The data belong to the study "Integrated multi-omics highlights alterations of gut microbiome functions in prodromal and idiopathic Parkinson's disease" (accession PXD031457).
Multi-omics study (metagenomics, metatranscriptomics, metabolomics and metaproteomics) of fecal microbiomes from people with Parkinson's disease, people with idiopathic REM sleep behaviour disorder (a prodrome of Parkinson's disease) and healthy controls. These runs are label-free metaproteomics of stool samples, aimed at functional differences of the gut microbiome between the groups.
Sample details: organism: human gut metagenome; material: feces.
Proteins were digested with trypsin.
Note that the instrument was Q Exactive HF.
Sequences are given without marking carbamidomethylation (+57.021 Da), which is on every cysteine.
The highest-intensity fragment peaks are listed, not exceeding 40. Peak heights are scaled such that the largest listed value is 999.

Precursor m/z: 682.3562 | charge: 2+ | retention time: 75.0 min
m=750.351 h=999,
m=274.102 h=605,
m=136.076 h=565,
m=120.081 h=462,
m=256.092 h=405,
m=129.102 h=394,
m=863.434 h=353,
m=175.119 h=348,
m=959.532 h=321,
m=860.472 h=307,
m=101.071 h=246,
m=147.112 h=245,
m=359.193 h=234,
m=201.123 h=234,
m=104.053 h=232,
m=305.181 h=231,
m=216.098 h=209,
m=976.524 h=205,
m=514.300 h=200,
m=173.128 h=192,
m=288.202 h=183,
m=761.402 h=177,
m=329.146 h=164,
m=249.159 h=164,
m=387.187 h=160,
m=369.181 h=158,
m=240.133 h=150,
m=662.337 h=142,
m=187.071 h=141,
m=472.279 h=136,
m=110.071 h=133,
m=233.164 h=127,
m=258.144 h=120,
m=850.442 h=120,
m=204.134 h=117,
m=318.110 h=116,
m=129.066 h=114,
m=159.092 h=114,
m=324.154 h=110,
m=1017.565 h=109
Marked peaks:
- y6, 750.351
- b3, 274.102
- immonium Y, 136.076
- b3-H2O, 256.092
- y7, 863.434
- y1, 175.119
- a4, 359.193
- int SL, 201.123
- y8, 976.524
- int SL-CO, 173.128
- b4, 387.187
- int GSL-H2O, 240.133
- b2, 187.071
- int GSL, 258.144
Likeliest peptide: EGSLLLPNYNSR with an M+1 precursor
Certainty: 90%
Other contenders: TNMDFLKPEIR (prob. 5%)
Molecular formula: C59H95N17O20 | Share of listed intensity explained: 48% | Bond coverage: 6 of 11 | Precursor neutral mass: 1362.698 Da (M+1 peak)
Likely interfering peptide: ASDMVVVDLETGK [z=2] - y1 147.112, y2 204.134, y3 305.181, y6 662.337, y7 761.402, y8 860.472